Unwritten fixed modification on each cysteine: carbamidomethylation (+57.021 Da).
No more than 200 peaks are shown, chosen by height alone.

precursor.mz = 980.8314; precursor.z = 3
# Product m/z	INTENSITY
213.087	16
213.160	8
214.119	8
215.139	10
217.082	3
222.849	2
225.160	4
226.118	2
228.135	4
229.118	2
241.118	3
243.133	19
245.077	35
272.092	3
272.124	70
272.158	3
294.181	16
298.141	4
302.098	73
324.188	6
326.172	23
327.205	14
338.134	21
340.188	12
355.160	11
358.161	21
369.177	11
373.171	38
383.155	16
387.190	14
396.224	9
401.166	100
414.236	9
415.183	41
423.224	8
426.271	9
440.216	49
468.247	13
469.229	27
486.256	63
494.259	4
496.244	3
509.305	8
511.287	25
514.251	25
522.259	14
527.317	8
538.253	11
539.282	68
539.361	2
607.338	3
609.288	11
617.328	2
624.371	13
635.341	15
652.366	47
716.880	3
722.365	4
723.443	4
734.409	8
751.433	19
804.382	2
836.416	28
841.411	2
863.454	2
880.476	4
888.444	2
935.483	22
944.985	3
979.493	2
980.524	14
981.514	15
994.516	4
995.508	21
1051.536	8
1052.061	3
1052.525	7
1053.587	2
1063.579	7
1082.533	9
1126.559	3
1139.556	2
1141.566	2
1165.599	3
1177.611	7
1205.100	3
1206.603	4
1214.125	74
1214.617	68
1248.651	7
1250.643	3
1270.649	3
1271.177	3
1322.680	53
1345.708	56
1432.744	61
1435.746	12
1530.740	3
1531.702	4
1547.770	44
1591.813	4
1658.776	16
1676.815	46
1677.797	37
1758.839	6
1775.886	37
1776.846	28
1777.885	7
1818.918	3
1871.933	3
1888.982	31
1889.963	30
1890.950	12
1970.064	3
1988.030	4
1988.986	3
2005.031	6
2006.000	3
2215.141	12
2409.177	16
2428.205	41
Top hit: VGDEIPDLNVLVEDSPANKVNLADEFK (99%)
Formula: C129H206N32O46
Cleavages seen: 22 of 26
Source protein: Thioredoxin domain-containing protein (BJF96_g6968, A0A2J8BYL0)
Location: 32-58
Stretches of unproven order: V1-D3, P6-D7, F26-K27
Assignments: internal PD 213.087, internal VL 213.160, internal NV 214.119, internal EI-CO 215.139, internal DE-CO 217.082, internal LN 228.135, internal DL 229.118, internal EI 243.133, internal DE 245.077, b3 272.124, y2 294.181, internal GDE 302.098, internal IPD 326.172, internal LNV 327.205, internal EIP 340.188, internal DEI 358.161, a4 373.171, b4-H2O 383.155, b4 401.166, internal GDEI 415.183, y3 423.224, internal NVLV 426.271, internal PDLN 440.216, y8²⁺ 468.247, a5 486.256, b5-H2O 496.244, b5 514.251, y4 538.253, internal PDLNV 539.282, y5 609.288, internal PDLNVL 652.366, y13²⁺ 716.880, y6 722.365, y7 836.416, y16²⁺ 888.444, y8 935.483, y17²⁺ 944.985, y18²⁺ 994.516, y19²⁺ 1051.536, b10 1052.525, y9 1063.579, b11 1165.599, y10 1177.611, y22²⁺ 1214.125, y22²⁺ 13C 1214.617, y11 1248.651, b24-H2O²⁺ 1250.643, y12 1345.708, y13 1432.744, y14-NH3 1530.740, y14 1547.770, y15 1676.815, y16-NH3 1758.839, y16 1775.886, y17-NH3 1871.933, y17 1888.982, y18 1988.030, b19-NH3 1988.986, b19 2006.000, y20 2215.141

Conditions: organism=Verticillium dahliae JR2. Experimental condition: strain: JR2; material: mycelium; medium: potato dextrose medium; time: 72 h growth; extract: GFP-Trap affinity pull-down. The digesting enzyme was trypsin. Mass spectrometer used: Q Exactive HF. Peaks come from MaxQuant's processed lists, in which most multiply charged fragments are given as 1+.